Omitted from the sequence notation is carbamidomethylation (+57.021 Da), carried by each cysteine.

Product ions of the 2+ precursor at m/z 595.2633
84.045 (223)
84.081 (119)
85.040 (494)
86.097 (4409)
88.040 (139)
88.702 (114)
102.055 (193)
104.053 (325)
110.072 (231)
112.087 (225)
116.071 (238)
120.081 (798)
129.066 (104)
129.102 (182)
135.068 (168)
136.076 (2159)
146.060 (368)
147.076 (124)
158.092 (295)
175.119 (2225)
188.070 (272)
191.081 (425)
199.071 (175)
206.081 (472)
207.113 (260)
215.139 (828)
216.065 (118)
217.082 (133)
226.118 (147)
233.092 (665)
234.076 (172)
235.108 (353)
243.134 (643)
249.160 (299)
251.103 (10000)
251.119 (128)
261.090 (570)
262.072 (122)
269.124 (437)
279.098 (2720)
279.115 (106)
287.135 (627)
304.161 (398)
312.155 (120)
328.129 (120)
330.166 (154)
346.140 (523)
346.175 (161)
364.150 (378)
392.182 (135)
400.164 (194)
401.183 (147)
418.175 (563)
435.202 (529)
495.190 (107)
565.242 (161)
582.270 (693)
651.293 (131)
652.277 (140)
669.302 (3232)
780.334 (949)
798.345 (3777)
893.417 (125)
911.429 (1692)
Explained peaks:
* 175.119 = y1+ +R
* 304.161 = y2+ +E
* 435.202 = y3+ +M
* 582.270 = y4+ +F
* 669.302 = y5+ +S
* 798.345 = y6+ +E
* 911.429 = y7+ +I
* 279.098 = b2+ +DY
* 392.182 = b3+ +I
* 158.092 = y1-NH3+
* 287.135 = y2-NH3+
* 418.175 = y3-NH3+
* 565.242 = y4-NH3+
* 651.293 = y5-H2O+
* 652.277 = y5-NH3+
* 780.334 = y6-H2O+
* 893.417 = y7-H2O+
* 261.090 = b2-H2O+
* 88.040 = a1+
* 251.103 = a2+
* 199.071 = internal ES-H2O
* 207.113 = internal SF-CO
* 215.139 = internal IE-CO
* 217.082 = internal ES
* 235.108 = internal SF
* 243.134 = internal IE
* 251.119 = internal FM-CO
* 279.115 = internal FM
* 312.155 = internal IES-H2O
* 330.166 = internal IES
* 346.140 = internal ESF-H2O
* 364.150 = internal ESF
* 495.190 = internal ESFM
* 84.045 = Imm-E-H2O
* 86.097 = Imm-L/I
* 102.055 = Imm-E
* 104.053 = Imm-M
* 112.087 = Imm-R-NH3
* 120.081 = Imm-F
* 136.076 = Imm-Y
Putative IDs:
1. DYIESFMER [confident]
PTMs: none
Molecular formula: C52H76N12O18S
Calculated monoisotopic mass: 1188.5121 Da
Mass error: -0.1 ppm
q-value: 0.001
Order not shown by the fragments: D1-Y2

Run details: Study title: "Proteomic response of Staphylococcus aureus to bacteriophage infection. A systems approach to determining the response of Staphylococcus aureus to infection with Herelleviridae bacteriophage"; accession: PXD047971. In terms of species, the sample is from Staphylococcus aureus. Sample details: strain: SA191REV (sequence type 239); material: cells; medium: LB. The enzyme used for digestion was trypsin. Mass spectrometer used: Q Exactive HF.